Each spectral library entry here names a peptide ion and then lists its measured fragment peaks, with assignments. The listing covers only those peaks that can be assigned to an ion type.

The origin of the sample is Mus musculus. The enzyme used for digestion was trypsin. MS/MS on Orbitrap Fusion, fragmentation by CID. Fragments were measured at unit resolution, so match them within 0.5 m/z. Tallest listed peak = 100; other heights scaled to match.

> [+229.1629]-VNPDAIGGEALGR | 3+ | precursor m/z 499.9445
232.2/26.9%(y2) 345.2/19.2%(y3) 416.4/16.2%(y4) 420.6/63.1%(b6^2) 448.7/16.8%(b7^2) 477.3/16.1%(b8^2) 542.2/15.1%(b9^2) 545.3/8.7%(y5)
546.4/4.1%(y5 13C) 577.6/27.3%(b10^2) 602.4/31.5%(y6) 634.3/42.4%(b11^2) 655.5/4.4%(b4) 659.4/100.0%(y7) 660.4/45.6%(y7 13C) 726.4/33.0%(b5)
839.6/4.4%(b6) 896.6/3.5%(b7)
Reliability: 0.99

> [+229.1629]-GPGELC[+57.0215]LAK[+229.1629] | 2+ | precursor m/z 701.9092
259.2/11.5%(a1) 287.2/44.1%(b1) 376.3/100.0%(y1) 447.5/22.0%(y2) 542.4/18.8%(y3-18 or a4) 552.3/11.6%(b4-18) 560.7/11.2%(y3) 570.3/93.0%(b4)
683.5/41.4%(b5) 692.9/95.0%(precursor-18^2) 720.6/53.9%(y4) 833.6/60.4%(y5) 843.6/15.3%(b6) 956.6/37.4%(b7) 1019.8/14.5%(y7) 1027.7/69.6%(b8)
1098.7/13.5%(y8-18) 1116.8/96.4%(y8)
Reliability: 0.99

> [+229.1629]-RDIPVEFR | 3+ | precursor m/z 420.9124
158.1/2.7%(y1-17) 251.2/58.0%(b2^2) 307.7/8.6%(b3^2) 322.2/81.7%(y2) 324.2/10.7%(y5^2) 356.3/4.4%(b4^2) 414.9/22.6%(precursor-18^3) 451.3/8.7%(y3)
470.3/100.0%(b6^2) 484.3/6.8%(b2-17) 501.3/5.9%(b2) 543.8/12.5%(b7^2) 550.4/8.5%(y4) 597.4/13.3%(b3-17) 614.5/2.6%(b3) 647.4/26.2%(y5)
760.5/16.4%(y6)
Reliability: 0.99